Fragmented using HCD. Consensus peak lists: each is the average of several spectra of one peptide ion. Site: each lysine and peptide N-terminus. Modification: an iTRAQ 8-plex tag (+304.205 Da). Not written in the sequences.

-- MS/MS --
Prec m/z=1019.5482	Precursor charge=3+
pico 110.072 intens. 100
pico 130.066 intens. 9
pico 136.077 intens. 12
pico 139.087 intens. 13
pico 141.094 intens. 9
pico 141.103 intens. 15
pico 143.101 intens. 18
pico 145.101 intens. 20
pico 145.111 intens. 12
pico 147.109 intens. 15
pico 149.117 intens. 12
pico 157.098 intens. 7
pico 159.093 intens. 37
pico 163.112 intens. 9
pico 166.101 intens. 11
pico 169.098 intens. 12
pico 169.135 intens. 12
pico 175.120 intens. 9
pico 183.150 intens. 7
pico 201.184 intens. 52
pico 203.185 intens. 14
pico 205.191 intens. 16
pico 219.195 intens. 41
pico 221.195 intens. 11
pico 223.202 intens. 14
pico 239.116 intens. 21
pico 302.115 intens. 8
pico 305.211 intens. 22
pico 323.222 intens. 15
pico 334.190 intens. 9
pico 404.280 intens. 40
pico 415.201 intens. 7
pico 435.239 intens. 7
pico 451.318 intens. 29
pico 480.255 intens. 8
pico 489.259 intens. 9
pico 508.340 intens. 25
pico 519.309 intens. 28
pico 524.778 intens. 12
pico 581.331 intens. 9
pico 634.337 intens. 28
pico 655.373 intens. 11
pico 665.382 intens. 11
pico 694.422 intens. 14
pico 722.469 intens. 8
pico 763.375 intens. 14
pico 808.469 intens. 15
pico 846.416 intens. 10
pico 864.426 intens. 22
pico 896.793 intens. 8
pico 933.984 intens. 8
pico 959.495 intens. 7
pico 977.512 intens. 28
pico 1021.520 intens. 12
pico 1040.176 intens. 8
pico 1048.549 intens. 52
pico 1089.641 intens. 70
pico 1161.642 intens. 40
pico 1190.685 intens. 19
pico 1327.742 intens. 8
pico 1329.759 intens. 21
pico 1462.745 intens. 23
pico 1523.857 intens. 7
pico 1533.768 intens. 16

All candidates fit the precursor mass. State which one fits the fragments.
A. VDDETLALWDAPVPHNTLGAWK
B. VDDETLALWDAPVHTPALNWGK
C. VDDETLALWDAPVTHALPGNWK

B fits best.

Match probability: 99%
Peak assignments: 451.318 -> y1; 508.340 -> y2; 694.422 -> y3; 808.469 -> y4; 1089.641 -> y7; 1190.685 -> y8; 1327.742 -> y9; 1523.857 -> y11; 404.280 -> b1; 519.309 -> b2; 634.337 -> b3; 763.375 -> b4; 864.426 -> b5; 977.512 -> b6; 1048.549 -> b7; 1161.642 -> b8; 1462.745 -> b10; 1533.768 -> b11; 933.984 -> b14^2; 655.373 -> y9-H2O^2; 846.416 -> b5-H2O; 959.495 -> b6-H2O; 141.103 -> int AP-CO; 169.098 -> int AP; 239.116 -> int HT; 302.115 -> int WD; 334.190 -> int PVH; 415.201 -> int LWD; 435.239 -> int PVHT; 110.072 -> H immonium; 159.093 -> W immonium; 305.211 -> tag ion